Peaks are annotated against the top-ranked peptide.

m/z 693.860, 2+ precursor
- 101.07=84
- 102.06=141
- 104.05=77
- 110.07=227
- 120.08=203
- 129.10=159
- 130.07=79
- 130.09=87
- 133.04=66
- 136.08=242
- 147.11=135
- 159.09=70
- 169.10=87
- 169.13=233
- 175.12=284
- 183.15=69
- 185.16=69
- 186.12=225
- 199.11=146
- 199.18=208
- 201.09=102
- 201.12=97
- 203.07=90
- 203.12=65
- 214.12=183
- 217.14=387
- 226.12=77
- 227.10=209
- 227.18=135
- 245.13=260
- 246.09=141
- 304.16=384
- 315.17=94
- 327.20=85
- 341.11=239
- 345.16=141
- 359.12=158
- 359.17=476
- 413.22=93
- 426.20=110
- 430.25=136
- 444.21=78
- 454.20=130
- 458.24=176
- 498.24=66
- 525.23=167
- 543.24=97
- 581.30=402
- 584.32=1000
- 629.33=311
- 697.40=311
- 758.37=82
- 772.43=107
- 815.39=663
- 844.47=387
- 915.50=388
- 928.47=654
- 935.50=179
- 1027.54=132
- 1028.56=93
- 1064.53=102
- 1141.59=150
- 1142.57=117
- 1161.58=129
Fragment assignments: 175.12 -> y1 +R, 584.32 -> y5, 697.40 -> y6 +I, 844.47 -> y7 +F, 915.50 -> y8 +A, 359.12 -> b4, 543.24 -> b6 +IA, 341.11 -> b4-H2O, 454.20 -> b5-H2O, 525.23 -> b6-H2O, 102.06 -> a1, 101.07 -> immonium Q, 120.08 -> immonium F
Assignment: EGGDIAFIPSPQR
Estimated confidence: confident
Other candidates: none
Mods: none | Molecular formula: C61H95N17O20 | From protein: Voltage-dependent L-type calcium channel subunit beta-3 (Cacnb3, P54285) | Protein positions: 111-123 | Observed mass: 1385.705 Da | Residues whose order the peaks leave open: E1-D4, P9-Q12
Probable second peptide in the scan: IMNVIGEPIDER, charge 2, m/z 693.36; its peaks: 245.13 -> b2, 304.16 -> y2, 359.17 -> b3, 458.24 -> b4, 629.33 -> y5, 758.37 -> y6, 815.39 -> y7, 928.47 -> y8, 1027.54 -> y9, 1141.59 -> y10

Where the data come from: The sample originates from Mus musculus. Conditions of this sample: material: brain tryptic digest; dose: 100 ng peptide injected. Cleaved with trypsin. Spectra were recorded on Q Exactive using HCD fragmentation.